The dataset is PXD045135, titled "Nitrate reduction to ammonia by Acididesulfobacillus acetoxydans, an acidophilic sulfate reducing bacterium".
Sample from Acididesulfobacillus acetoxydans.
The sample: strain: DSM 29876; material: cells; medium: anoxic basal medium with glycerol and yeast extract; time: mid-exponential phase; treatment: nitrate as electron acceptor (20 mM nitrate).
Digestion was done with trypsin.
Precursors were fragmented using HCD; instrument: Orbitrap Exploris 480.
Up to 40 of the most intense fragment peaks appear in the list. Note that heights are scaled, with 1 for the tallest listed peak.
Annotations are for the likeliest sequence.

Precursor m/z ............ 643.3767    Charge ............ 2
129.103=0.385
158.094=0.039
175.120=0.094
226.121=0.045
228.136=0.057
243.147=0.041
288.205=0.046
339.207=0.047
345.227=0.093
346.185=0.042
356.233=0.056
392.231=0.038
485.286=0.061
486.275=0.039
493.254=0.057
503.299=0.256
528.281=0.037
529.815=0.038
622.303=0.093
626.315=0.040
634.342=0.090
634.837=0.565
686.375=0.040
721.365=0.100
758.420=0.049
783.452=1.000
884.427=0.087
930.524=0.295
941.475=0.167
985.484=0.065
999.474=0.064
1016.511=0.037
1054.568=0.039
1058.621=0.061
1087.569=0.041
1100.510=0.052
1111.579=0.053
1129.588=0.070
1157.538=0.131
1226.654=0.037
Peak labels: 158.094 = y1-NH3; 175.120 = y1; 228.136 = b2; 243.147 = int. NK; 339.207 = b3-NH3; 346.185 = y3; 356.233 = b3; 392.231 = y7^2; 485.286 = b4-H2O; 486.275 = b4-NH3; 503.299 = b4; 529.815 = y9^2; 783.452 = y7; 930.524 = y8; 1058.621 = y9
Call: LNKFPLVQNGR (99%)
Mods: none
Calculated mass: 1284.7303 Da
Precursor mass error: +6.7 ppm
Organism: Acididesulfobacillus acetoxydans
Order not shown by the fragments: L1-N2, P5-Q8, N9-G10
Apparently also in the isolation window: RLEENIGELGR, 2+, precursor 643.35. Ions: 345.227 = y3; 528.281 = b4; 758.420 = y7; 941.475 = b8; 1016.511 = y9; 1054.568 = b9; 1111.579 = b10; 1129.588 = y10